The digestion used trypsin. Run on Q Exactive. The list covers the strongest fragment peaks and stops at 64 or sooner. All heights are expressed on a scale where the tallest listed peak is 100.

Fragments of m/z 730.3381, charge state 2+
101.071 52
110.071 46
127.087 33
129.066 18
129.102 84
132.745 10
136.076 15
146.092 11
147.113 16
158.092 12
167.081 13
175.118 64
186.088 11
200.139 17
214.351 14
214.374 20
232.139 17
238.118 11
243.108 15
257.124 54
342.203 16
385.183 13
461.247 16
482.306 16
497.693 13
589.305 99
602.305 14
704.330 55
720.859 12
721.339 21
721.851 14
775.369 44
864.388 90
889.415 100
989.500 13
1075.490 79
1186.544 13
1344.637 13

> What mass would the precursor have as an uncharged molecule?
Take the m/z, subtract 1.00728, multiply what remains by 2, and you get 1458.662 Da.

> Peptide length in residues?
The peptide has 14 residues.

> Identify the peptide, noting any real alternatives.
AGQQWNAN(+0.98)GATQGR (99%)

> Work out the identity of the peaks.
175.118 is y1, 232.139 is y2, 461.247 is y4, 589.305 is y6, 704.330 is y7, 775.369 is y8, 889.415 is y9, 1075.490 is y10, 129.066 is b2, 257.124 is b3, 385.183 is b4, 158.092 is y1-NH3, 101.071 is a2, 721.339 is p-H2O²⁺, 186.088 is int(GQ)

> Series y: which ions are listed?
y1, y2, y4, y6, y7, y8, y9 and y10.

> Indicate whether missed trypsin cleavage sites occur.
None.